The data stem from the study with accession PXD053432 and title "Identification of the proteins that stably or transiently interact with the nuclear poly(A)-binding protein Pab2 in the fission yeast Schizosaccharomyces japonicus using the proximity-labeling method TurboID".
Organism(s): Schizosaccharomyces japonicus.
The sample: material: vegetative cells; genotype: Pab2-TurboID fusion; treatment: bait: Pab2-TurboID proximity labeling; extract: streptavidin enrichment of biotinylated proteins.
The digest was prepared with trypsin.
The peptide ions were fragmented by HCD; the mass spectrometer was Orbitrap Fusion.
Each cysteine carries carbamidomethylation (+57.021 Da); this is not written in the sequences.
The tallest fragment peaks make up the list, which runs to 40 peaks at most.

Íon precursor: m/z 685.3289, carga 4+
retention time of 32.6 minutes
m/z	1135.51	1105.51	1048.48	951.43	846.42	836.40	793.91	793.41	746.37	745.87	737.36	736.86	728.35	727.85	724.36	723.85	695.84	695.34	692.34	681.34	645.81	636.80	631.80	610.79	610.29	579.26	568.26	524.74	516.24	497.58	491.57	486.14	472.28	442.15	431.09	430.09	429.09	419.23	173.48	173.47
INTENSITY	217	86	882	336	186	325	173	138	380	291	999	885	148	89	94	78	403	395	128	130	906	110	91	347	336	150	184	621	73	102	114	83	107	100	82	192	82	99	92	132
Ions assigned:
419.23 → y5
579.26 → y6
692.34 → y7
836.40 → y9
951.43 → y10
1048.48 → y11
524.74 → y11^2
1135.51 → y12
568.26 → y12^2
1105.51 → b10
610.29 → b11^2
645.81 → b12^2
695.34 → b13^2
745.87 → b14^2
497.58 → b14^3
516.24 → b5-18
636.80 → b12-18^2
736.86 → b14-18^2
793.41 → b15-18^2
610.79 → b11^2 isotope
695.84 → b13^2 isotope
737.36 → b14-18^2 isotope
746.37 → b14^2 isotope
793.91 → b15-18^2 isotope
Leading candidate: TTHHGHTGYINAVTISPDGSLCASGGK, 90%
Modified residues: only the fixed ones
Formula: C115H180N36O40S
Monoisotopic mass: 2737.2878 Da
Mass error: -0.5 ppm
Share of listed intensity explained: 83%
Bonds covered: 12 of 26
Protein: RACK1 Cpc2 (cpc2, B6K8C2)
Location: 186-212
Measured neutral mass: 2737.286 Da